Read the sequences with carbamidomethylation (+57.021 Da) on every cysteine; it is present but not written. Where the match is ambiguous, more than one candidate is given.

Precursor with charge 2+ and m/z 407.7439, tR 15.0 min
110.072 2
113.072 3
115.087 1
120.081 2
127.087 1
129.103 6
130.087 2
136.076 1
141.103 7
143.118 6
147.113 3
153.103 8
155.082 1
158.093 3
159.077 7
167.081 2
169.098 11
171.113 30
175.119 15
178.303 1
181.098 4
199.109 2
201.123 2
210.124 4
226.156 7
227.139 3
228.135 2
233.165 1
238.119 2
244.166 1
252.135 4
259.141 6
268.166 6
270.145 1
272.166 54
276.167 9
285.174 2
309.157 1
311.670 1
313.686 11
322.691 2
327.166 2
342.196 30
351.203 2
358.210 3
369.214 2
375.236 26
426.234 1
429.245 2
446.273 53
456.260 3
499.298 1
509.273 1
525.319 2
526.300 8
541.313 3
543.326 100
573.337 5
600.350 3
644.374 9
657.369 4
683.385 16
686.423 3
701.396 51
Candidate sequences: {"IGTPAVTR": "confident"}
Elemental formula: C35H63N11O11
Calculated monoisotopic mass: 813.4709 Da
Backbone bonds with an ion: 7 of 7
Observed mass: 813.473 Da
Residues the ladder does not order: none
Fragment matches:
141.10	internal PA-CO
143.12	a2
153.10	b2-H2O
158.09	y1-NH3
159.08	internal GT
169.10	internal PA
171.11	b2
175.12	y1
181.10	internal TP-H2O
199.11	internal TP
201.12	internal VT
244.17	a3
252.14	internal TPA-H2O
259.14	y2-NH3
268.17	internal PAV
270.15	internal TPA
272.17	y5++
276.17	y2
313.69	y6-H2O++
322.69	y6++
327.17	internal GTPA
342.20	y7-H2O++
351.20	y7++
358.21	y3-NH3
369.21	b4
375.24	y3
429.25	y4-NH3
446.27	y4
525.32	y5-H2O
526.30	y5-NH3
543.33	y5
644.37	y6
683.39	y7-H2O
701.40	y7

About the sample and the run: Enzymatic digestion was performed using trypsin. Instrument: Orbitrap Fusion Lumos, HCD.